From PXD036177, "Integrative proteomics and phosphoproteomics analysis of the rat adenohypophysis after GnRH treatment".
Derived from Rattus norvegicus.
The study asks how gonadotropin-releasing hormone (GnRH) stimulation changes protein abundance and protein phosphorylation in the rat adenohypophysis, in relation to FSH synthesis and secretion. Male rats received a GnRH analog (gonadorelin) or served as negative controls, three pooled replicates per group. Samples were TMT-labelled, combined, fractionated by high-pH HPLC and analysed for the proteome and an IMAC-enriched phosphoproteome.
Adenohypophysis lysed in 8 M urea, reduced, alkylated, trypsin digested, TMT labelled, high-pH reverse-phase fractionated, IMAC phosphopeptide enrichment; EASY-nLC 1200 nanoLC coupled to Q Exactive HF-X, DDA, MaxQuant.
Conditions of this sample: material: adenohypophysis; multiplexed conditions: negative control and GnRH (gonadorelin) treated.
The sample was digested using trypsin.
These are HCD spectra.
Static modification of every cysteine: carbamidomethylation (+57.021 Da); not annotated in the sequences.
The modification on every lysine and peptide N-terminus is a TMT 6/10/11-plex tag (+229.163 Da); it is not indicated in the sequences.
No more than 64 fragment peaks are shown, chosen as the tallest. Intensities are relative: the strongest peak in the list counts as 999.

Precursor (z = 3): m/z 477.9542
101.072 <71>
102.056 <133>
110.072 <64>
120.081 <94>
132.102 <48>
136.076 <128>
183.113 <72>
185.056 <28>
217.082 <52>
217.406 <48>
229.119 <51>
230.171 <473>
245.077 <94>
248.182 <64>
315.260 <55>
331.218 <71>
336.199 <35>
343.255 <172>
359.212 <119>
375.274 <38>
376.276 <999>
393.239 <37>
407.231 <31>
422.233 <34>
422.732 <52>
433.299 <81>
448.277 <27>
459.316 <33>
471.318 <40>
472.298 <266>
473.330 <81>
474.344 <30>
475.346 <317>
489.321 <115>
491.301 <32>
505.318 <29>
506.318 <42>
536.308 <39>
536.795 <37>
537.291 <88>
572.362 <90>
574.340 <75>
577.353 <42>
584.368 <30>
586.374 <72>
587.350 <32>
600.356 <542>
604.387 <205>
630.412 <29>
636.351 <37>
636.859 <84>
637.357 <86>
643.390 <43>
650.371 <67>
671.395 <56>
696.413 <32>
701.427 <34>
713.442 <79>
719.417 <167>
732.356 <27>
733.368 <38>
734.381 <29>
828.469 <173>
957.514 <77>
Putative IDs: {"IEQLDEVK": "99%"}
Modifications: only the fixed ones
Precursor mass error: +1.5 ppm
Explained intensity: 64%
Cleavages seen: 7 of 7
Source protein: Nischarin (Nisch, Q4G017)
Precursor neutral mass: 1430.841 Da
Peak identities:
101.072 <71> [imm Q]
102.056 <133> [imm E]
110.072 <64> [n/a]
120.081 <94> [n/a]
132.102 <48> [n/a]
136.076 <128> [n/a]
183.113 <72> [n/a]
185.056 <28> [n/a]
217.082 <52> [internal DE-CO]
217.406 <48> [n/a]
229.119 <51> [internal LD]
230.171 <473> [whole tag]
245.077 <94> [internal DE]
248.182 <64> [n/a]
315.260 <55> [a1]
331.218 <71> [n/a]
336.199 <35> [n/a]
343.255 <172> [b1]
359.212 <119> [n/a]
375.274 <38> [n/a]
376.276 <999> [y1]
393.239 <37> [n/a]
407.231 <31> [n/a]
422.233 <34> [n/a]
422.732 <52> [n/a]
433.299 <81> [n/a]
448.277 <27> [n/a]
459.316 <33> [n/a]
471.318 <40> [n/a]
472.298 <266> [b2]
473.330 <81> [n/a]
474.344 <30> [n/a]
475.346 <317> [y2]
489.321 <115> [n/a]
491.301 <32> [n/a]
505.318 <29> [n/a]
506.318 <42> [n/a]
536.308 <39> [n/a]
536.795 <37> [y7-NH3^2]
537.291 <88> [n/a]
572.362 <90> [a3]
574.340 <75> [n/a]
577.353 <42> [n/a]
584.368 <30> [n/a]
586.374 <72> [y3-H2O]
587.350 <32> [n/a]
600.356 <542> [b3]
604.387 <205> [y3]
630.412 <29> [n/a]
636.351 <37> [n/a]
636.859 <84> [n/a]
637.357 <86> [n/a]
643.390 <43> [n/a]
650.371 <67> [n/a]
671.395 <56> [n/a]
696.413 <32> [b4-NH3]
701.427 <34> [n/a]
713.442 <79> [b4]
719.417 <167> [y4]
732.356 <27> [n/a]
733.368 <38> [n/a]
734.381 <29> [n/a]
828.469 <173> [b5]
957.514 <77> [b6]